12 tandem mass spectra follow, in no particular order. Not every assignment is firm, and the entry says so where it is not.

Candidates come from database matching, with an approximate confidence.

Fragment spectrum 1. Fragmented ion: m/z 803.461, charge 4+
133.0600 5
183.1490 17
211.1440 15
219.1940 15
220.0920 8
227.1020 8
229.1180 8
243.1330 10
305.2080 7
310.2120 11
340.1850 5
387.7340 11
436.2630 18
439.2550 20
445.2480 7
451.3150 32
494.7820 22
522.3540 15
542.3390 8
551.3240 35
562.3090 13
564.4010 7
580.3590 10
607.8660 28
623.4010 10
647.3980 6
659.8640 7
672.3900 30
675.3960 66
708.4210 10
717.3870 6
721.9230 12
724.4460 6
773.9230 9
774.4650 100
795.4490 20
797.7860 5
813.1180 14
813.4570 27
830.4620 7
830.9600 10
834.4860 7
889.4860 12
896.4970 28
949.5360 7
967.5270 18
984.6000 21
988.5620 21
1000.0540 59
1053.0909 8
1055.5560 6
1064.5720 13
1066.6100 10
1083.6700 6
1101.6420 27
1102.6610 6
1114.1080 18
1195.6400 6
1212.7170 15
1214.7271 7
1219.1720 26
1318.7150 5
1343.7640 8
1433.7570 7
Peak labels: 451.3150 y1 | 522.3540 y2 | 623.4010 y3 | 724.4460 y4 | 1318.7150 y10 | 659.8640 y10 2+ | 1433.7570 y11 | 717.3870 y11 2+ | 773.9230 y12 2+ | 830.4620 y13 2+ | 1000.0540 y16 2+ | 1064.5720 y17 2+ | 1114.1080 y18 2+ | 1219.1720 y20 2+ | 813.1180 y20 3+ | 562.3090 b3 | 675.3960 b4 | 774.4650 b5 | 984.6000 b7 | 1083.6700 b8 | 1212.7170 b9 | 1055.5560 y17-H2O 2+ | 647.3980 a4 | 183.1490 internal PI-CO | 211.1440 internal PI | 227.1020 internal EP | 229.1180 internal VE | 243.1330 internal EI | 310.2120 internal LVP | 340.1850 internal PEI | 439.2550 internal PIVE | 813.4570 y20 3+ 13C | 830.9600 y13 2+ 13C
Proposed peptides:
#1 (+304.21)-EAGLVPIVEPEILIDGTHDLATTAK(+304.21), 99%
Modified residues: an iTRAQ 8-plex tag on the N-terminus and an iTRAQ 8-plex tag on K25

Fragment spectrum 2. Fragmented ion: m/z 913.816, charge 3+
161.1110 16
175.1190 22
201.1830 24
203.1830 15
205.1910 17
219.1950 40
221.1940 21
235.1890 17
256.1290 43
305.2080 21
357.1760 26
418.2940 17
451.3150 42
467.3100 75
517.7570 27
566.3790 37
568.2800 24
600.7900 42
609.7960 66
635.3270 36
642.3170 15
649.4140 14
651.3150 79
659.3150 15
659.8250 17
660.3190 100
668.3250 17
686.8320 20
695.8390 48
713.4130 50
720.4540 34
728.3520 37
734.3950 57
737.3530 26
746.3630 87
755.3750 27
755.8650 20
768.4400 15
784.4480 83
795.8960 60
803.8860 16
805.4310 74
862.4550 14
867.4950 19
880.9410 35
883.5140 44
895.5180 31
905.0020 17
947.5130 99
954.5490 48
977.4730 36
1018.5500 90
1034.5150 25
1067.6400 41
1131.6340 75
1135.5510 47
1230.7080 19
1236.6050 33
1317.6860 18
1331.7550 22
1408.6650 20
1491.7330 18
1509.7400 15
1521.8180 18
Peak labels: 451.3150 y1 | 713.4130 y3 | 784.4480 y4 | 947.5130 y5 | 1018.5500 y6 | 1131.6340 y7 | 1230.7080 y8 | 1331.7550 y9 | 635.3270 b3 | 734.3950 b4 | 805.4310 b5 | 862.4550 b6 | 977.4730 b7 | 1034.5150 b8 | 1135.5510 b9 | 1236.6050 b10 | 1408.6650 b12 | 1509.7400 b13 | 1491.7330 b13-H2O
Proposed peptides:
#1 (+304.21)-TNDVAGDGTTTATVLAYAM(+31.99)VK(+304.21), 85%
Modified residues: an iTRAQ 8-plex tag on the N-terminus, dioxidation on M19 and an iTRAQ 8-plex tag on K21

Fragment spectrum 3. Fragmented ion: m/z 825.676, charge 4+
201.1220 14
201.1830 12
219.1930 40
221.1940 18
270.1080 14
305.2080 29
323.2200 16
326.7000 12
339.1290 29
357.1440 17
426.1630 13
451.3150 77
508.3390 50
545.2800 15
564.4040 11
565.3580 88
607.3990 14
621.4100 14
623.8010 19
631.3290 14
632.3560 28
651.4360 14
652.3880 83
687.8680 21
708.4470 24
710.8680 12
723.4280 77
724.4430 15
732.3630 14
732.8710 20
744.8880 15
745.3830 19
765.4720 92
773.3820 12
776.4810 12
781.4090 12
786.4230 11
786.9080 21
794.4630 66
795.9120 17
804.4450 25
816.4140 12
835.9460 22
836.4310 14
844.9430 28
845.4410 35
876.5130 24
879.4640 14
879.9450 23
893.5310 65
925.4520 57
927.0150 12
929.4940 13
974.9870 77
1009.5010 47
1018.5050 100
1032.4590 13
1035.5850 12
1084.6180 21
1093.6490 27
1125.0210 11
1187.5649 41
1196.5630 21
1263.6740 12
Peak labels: 451.3150 y1 | 508.3390 y2 | 565.3580 y3 | 652.3880 y4 | 326.7000 y4 2+ | 723.4280 y5 | 794.4630 y6 | 1263.6740 y11 | 631.3290 b9 2+ | 687.8680 b10 2+ | 745.3830 b11 2+ | 795.9120 b12 2+ | 845.4410 b13 2+ | 925.4520 b14 2+ | 974.9870 b15 2+ | 1018.5050 b16 2+ | 1196.5630 b20 2+ | 786.4230 b5-NH3 | 786.9080 b12-H2O 2+ | 836.4310 b13-H2O 2+ | 1009.5010 b16-H2O 2+ | 1187.5649 b20-H2O 2+ | 201.1220 internal TV | 270.1080 internal PDG
Proposed peptides:
#1 (+304.21)-NDLVGHTGYLN(+0.98)TVC(+57.02)VSPDGSLAASGGK(+304.21) selected as M+1, 60%
#2 (+304.21)-N(+0.98)DLVGHTGYLNTVC(+57.02)VSPDGSLAASGGK(+304.21) selected as M+1, 30%

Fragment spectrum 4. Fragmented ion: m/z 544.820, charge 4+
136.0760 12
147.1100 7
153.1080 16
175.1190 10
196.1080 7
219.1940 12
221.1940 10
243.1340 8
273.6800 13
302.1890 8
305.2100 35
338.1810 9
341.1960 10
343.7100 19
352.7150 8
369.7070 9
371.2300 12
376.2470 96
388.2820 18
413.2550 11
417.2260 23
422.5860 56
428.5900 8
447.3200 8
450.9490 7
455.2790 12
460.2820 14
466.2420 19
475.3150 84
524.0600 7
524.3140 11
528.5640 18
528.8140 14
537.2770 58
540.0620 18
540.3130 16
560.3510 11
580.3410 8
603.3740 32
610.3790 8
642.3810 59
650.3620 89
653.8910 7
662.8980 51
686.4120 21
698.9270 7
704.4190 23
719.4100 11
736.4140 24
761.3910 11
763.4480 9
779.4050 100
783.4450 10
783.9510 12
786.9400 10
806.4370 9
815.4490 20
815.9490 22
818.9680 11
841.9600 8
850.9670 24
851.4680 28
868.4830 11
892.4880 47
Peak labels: 175.1190 y1 | 338.1810 y2 | 466.2420 y3 | 537.2770 y4 | 650.3620 y5 | 779.4050 y6 | 892.4880 y7 | 662.8980 y8 2+ | 736.4140 y9 2+ | 786.9400 y10 2+ | 815.4490 y11 2+ | 850.9670 y12 2+ | 376.2470 b1 | 475.3150 b2 | 603.3740 b4 | 704.4190 b5 | 851.4680 b6 | 642.3810 b7 2+ | 698.9270 b8 2+ | 763.4480 b9 2+ | 761.3910 y6-H2O | 653.8910 y8-H2O 2+ | 783.4450 y11-CH4SO 2+ | 806.4370 y11-H2O 2+ | 818.9680 y12-CH4SO 2+ | 841.9600 y12-H2O 2+ | 686.4120 b5-H2O | 447.3200 a2 | 528.5640 prec-CH4SO 4+ | 540.0620 prec-H2O 4+ | 540.3130 prec-NH3 4+ | 243.1340 internal LE | 580.3410 internal M(+15.99)K(+304.21) | 136.0760 immonium Y | 305.2100 intact tag | 528.8140 prec-CH4SO 4+ 13C | 783.9510 y11-CH4SO 2+ 13C | 815.9490 y11 2+ 13C
Proposed peptides:
#1 (+304.21)-AVAGTM(+15.99)K(+304.21)LELAQYR selected as M+1, 99%
Modified residues: an iTRAQ 8-plex tag on the N-terminus, oxidation on M6 and an iTRAQ 8-plex tag on K7

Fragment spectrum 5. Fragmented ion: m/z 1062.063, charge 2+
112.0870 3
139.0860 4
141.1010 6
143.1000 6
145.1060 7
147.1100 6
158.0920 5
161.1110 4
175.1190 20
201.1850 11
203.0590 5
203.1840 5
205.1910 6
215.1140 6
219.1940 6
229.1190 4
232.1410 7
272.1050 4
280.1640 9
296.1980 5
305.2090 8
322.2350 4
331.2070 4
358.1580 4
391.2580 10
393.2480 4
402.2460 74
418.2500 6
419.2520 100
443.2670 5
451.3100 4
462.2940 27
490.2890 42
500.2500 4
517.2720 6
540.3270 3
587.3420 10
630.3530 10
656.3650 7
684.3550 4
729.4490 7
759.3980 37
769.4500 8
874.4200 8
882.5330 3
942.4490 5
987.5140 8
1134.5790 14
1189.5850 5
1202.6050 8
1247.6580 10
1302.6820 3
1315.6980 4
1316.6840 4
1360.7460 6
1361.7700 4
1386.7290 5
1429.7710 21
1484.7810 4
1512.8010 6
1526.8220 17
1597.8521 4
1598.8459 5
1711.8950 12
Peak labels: 175.1190 y1 | 232.1410 y2 | 331.2070 y3 | 402.2460 y4 | 517.2720 y5 | 630.3530 y6 | 759.3980 y7 | 874.4200 y8 | 987.5140 y9 | 1134.5790 y10 | 419.2520 b1 | 158.0920 y1-NH3 | 215.1140 y2-NH3 | 500.2500 y5-NH3 | 391.2580 a1 | 229.1190 internal ID | 358.1580 internal IDE | 112.0870 immonium R-NH3
Proposed peptides:
#1 (+304.21)-NTPC(+57.02)IVFIDEIDAVGR, 98%
Modified residues: an iTRAQ 8-plex tag on the N-terminus and carbamidomethylation on C4

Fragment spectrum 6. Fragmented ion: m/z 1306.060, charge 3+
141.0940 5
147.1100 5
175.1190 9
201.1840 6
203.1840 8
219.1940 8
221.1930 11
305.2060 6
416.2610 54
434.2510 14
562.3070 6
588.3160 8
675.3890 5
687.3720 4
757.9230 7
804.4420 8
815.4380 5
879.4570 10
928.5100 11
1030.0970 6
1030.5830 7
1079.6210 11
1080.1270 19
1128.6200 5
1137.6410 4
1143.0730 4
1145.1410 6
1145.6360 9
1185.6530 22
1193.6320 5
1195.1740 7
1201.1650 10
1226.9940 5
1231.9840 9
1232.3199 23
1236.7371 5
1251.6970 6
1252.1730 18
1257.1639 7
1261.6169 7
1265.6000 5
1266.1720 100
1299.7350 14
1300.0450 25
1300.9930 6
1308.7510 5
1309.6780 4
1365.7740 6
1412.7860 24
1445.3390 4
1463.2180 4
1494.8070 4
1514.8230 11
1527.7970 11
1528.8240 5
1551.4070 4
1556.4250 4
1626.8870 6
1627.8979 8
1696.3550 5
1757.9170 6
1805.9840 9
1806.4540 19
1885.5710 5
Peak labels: 175.1190 y1 | 416.2610 y4 | 588.3160 y6 | 687.3720 y7 | 815.4380 y8 | 928.5100 y9 | 1128.6200 y11 | 1185.6530 y12 | 1412.7860 y14 | 1527.7970 y15 | 1626.8870 y16 | 1030.0970 y17 2+ | 1079.6210 y18 2+ | 1201.1650 y20 2+ | 434.2510 b1 | 562.3070 b2 | 675.3890 b3 | 804.4420 b4 | 1236.7371 b5 | 1514.8230 b7 | 757.9230 b7 2+ | 1757.9170 b9 | 879.4570 b9 2+ | 1145.1410 b11 2+ | 1252.1730 b13 2+ | 1365.7740 b15 2+ | 1299.7350 prec-H2O 3+ | 1300.0450 prec-NH3 3+ | 1080.1270 y18 2+ 13C | 1145.6360 b11 2+ 13C | 1627.8979 y16 13C
Proposed peptides:
#1 (+304.21)-EQIEK(+304.21)YDQDVK(+304.21)VDNIGTVLQVGDGIAR selected as M+1, 99%
Modified residues: an iTRAQ 8-plex tag on the N-terminus, an iTRAQ 8-plex tag on K5 and an iTRAQ 8-plex tag on K11

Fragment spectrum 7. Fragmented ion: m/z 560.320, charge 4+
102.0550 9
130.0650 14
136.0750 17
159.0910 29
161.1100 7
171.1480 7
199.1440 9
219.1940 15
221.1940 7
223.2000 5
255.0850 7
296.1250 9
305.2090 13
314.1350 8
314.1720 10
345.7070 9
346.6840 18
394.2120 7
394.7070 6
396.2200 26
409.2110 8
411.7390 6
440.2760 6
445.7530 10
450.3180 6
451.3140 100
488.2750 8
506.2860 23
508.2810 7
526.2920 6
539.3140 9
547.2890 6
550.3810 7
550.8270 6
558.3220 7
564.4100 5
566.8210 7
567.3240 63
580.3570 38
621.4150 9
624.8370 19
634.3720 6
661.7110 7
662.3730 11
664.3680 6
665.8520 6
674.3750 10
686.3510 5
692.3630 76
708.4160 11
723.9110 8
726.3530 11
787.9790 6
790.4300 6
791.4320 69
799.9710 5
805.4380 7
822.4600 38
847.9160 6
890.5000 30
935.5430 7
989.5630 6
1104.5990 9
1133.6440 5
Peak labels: 451.3140 y1 | 580.3570 y2 | 708.4160 y3 | 822.4600 y4 | 935.5430 y5 | 1133.6440 y7 | 567.3240 y7 2+ | 624.8370 y8 2+ | 674.3750 y9 2+ | 723.9110 y10 2+ | 506.2860 b3 | 692.3630 b4 | 791.4320 b5 | 890.5000 b6 | 989.5630 b7 | 1104.5990 b8 | 345.7070 y3-H2O 2+ | 805.4380 y4-NH3 | 558.3220 y7-H2O 2+ | 665.8520 y9-NH3 2+ | 488.2750 b3-H2O | 664.3680 a4 | 171.1480 internal VV-CO | 199.1440 internal VV | 296.1250 internal DPT-H2O | 314.1350 internal DPT | 314.1720 internal VVD | 102.0550 immonium E | 159.0910 immonium W | 305.2090 intact tag
Proposed peptides:
#1 (+304.21)-GGSWVVVDPTINQEK(+304.21) selected as M+1, 99%
Modified residues: an iTRAQ 8-plex tag on the N-terminus and an iTRAQ 8-plex tag on K15

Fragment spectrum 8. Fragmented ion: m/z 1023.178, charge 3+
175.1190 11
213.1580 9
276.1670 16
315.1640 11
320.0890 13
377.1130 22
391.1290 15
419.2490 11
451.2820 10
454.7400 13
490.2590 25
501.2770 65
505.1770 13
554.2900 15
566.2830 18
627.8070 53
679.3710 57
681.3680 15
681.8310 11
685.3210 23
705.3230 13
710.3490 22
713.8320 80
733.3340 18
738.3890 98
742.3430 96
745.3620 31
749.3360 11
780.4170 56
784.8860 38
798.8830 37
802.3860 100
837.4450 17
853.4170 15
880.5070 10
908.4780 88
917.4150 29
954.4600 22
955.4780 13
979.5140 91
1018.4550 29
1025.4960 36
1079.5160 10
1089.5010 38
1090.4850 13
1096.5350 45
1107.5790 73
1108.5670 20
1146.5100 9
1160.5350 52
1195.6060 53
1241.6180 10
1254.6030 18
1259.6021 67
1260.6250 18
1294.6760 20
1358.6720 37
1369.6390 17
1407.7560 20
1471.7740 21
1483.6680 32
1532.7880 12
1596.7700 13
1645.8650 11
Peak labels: 175.1190 y1 | 276.1670 y2 | 501.2770 y4 | 745.3620 y6 | 802.3860 y7 | 917.4150 y8 | 1018.4550 y9 | 1089.5010 y10 | 1160.5350 y11 | 1259.6021 y12 | 1358.6720 y13 | 1471.7740 y14 | 419.2490 b1 | 1254.6030 b9 | 1369.6390 b10 | 1483.6680 b12 | 1596.7700 b13 | 681.3680 y6-CH4SO | 738.3890 y7-CH4SO | 853.4170 y8-CH4SO | 954.4600 y9-CH4SO | 1025.4960 y10-CH4SO | 1096.5350 y11-CH4SO | 1195.6060 y12-CH4SO | 1294.6760 y13-CH4SO | 1407.7560 y14-CH4SO | 554.2900 a2
Proposed peptides:
#1 (+304.21)-NM(+31.99)ITGAAQMDGGILVVAATDGPM(+15.99)PQTR, 65%
#2 (+304.21)-NMITGAAQM(+31.99)DGGILVVAATDGPM(+15.99)PQTR, 20%

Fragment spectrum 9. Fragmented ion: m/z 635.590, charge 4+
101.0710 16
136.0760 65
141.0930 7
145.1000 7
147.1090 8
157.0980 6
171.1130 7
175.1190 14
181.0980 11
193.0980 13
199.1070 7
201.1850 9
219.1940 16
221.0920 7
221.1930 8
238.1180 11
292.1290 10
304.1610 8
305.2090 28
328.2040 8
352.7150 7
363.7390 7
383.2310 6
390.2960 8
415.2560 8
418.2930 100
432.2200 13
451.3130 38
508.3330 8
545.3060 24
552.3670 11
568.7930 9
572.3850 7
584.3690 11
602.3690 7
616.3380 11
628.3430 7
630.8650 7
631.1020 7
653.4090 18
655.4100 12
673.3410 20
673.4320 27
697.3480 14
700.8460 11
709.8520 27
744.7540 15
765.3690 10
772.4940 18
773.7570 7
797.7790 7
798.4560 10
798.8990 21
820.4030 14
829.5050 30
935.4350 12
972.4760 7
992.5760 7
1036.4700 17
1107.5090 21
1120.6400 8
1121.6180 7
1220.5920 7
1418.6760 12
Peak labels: 175.1190 y1 | 304.1610 y2 | 432.2200 y3 | 545.3060 y4 | 616.3380 y5 | 820.4030 y7 | 935.4350 y8 | 1036.4700 y9 | 1107.5090 y10 | 1220.5920 y11 | 1418.6760 y13 | 709.8520 y13 2+ | 418.2930 b1 | 673.4320 b4 | 772.4940 b5 | 829.5050 b6 | 992.5760 b7 | 1120.6400 b8 | 972.4760 y9-CH4SO | 700.8460 y13-H2O 2+ | 765.3690 y14-NH3 2+ | 584.3690 b3-H2O | 655.4100 b4-H2O | 390.2960 a1 | 157.0980 internal VG | 171.1130 internal AV | 181.0980 internal PT-H2O | 193.0980 internal GY-CO | 199.1070 internal PT | 221.0920 internal GY | 292.1290 internal YQ | 383.2310 internal PTLA | 101.0710 immonium Q | 136.0760 immonium Y
Proposed peptides:
#1 (+304.21)-IPSAVGYQPTLATDM(+15.99)GALQER selected as M+1, 95%
Modified residues: an iTRAQ 8-plex tag on the N-terminus and oxidation on M15

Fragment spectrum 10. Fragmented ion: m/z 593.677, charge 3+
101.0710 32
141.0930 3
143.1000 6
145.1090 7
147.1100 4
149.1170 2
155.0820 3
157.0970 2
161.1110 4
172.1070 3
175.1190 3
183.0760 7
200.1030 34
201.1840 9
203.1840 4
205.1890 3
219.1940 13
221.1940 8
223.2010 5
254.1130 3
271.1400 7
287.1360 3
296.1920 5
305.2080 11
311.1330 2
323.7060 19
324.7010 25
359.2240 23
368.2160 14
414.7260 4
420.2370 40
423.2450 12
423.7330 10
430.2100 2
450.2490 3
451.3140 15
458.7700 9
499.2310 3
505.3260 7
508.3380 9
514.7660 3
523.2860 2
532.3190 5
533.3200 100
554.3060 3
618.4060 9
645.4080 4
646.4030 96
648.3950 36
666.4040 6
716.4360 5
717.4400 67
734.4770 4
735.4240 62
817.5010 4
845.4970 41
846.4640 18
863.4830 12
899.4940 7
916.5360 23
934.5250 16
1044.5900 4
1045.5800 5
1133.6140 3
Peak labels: 451.3140 y1 | 508.3380 y2 | 296.1920 y3 2+ | 648.3950 y4 | 324.7010 y4 2+ | 735.4240 y5 | 368.2160 y5 2+ | 863.4830 y6 | 934.5250 y7 | 1133.6140 y9 | 420.2370 b1 | 533.3200 b2 | 646.4030 b3 | 717.4400 b4 | 845.4970 b5 | 916.5360 b6 | 1044.5900 b7 | 846.4640 y6-NH3 | 423.7330 y6-NH3 2+ | 505.3260 a2 | 618.4060 a3 | 817.5010 a5 | 172.1070 internal AQ-CO | 200.1030 internal AQ | 271.1400 internal AQA | 101.0710 immonium Q | 305.2080 intact tag
Proposed peptides:
#1 (+304.21)-DLIAQAQSGT(-18.01)GK(+304.21), 80%
#2 (+304.21)-DLIAQAQS(-18.01)GTGK(+304.21), 10%

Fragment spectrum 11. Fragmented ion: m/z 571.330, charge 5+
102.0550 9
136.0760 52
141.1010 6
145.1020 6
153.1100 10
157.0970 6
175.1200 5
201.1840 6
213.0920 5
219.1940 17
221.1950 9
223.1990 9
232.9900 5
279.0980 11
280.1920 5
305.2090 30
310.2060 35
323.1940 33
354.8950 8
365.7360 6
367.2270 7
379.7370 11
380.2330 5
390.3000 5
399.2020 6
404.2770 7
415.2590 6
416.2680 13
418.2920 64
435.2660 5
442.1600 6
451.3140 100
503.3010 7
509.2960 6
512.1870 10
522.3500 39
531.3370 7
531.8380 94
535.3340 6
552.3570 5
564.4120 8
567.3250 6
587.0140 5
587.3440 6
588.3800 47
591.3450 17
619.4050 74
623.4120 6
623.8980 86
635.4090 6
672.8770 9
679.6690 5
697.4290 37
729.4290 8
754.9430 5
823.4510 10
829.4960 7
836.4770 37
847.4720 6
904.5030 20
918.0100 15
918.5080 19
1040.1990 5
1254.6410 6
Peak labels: 451.3140 y1 | 522.3500 y2 | 619.4050 y3 | 310.2060 y3 2+ | 367.2270 y4 2+ | 904.5030 y6 | 509.2960 y7 2+ | 418.2920 b1 | 531.8380 b4 2+ | 588.3800 b5 2+ | 623.8980 b6 2+ | 697.4290 b7 2+ | 836.4770 b9 2+ | 918.0100 b10 2+ | 390.3000 a1 | 279.0980 internal YD | 442.1600 internal YDY | 136.0760 immonium Y | 305.2090 intact tag | 918.5080 b10 2+ 13C
Proposed peptides:
#1 (+304.21)-IPDK(+304.21)LAFYDYIGNNPAK(+304.21) selected as M+1, 99%
Modified residues: an iTRAQ 8-plex tag on the N-terminus, an iTRAQ 8-plex tag on K4 and an iTRAQ 8-plex tag on K17

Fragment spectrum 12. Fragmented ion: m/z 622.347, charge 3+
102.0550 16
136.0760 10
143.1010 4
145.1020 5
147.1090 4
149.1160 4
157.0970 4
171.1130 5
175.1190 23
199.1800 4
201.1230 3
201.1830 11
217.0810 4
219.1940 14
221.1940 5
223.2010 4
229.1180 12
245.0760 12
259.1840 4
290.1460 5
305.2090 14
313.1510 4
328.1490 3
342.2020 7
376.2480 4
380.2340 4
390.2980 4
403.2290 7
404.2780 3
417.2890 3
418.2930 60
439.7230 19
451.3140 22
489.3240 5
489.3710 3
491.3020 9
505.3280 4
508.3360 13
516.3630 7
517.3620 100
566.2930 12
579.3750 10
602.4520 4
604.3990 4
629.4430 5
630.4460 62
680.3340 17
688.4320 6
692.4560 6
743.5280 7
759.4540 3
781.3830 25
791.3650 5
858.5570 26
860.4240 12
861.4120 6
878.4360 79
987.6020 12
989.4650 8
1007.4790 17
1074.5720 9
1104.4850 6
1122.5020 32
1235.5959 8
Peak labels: 175.1190 y1 | 290.1460 y2 | 403.2290 y3 | 566.2930 y4 | 680.3340 y5 | 781.3830 y6 | 878.4360 y7 | 439.7230 y7 2+ | 1007.4790 y8 | 1122.5020 y9 | 1235.5959 y10 | 418.2930 b1 | 517.3620 b2 | 630.4460 b3 | 743.5280 b4 | 858.5570 b5 | 987.6020 b6 | 860.4240 y7-H2O | 861.4120 y7-NH3 | 989.4650 y8-H2O | 1104.4850 y9-H2O | 390.2980 a1 | 489.3710 a2 | 602.4520 a3 | 201.1230 internal LD-CO | 217.0810 internal DE-CO | 229.1180 internal LD | 245.0760 internal DE | 313.1510 internal PTN | 328.1490 internal EPT | 342.2020 internal ILD | 102.0550 immonium E | 136.0760 immonium Y
Proposed peptides:
#1 (+304.21)-IVILDEPTNYLDR, 99%
Modified residues: an iTRAQ 8-plex tag on the N-terminus

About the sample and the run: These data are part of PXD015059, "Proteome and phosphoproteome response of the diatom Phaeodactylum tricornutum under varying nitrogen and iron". The biological source of the sample is Phaeodactylum tricornutum. Proteins were subjected to digestion with trypsin. Acquired on LTQ Orbitrap Velos.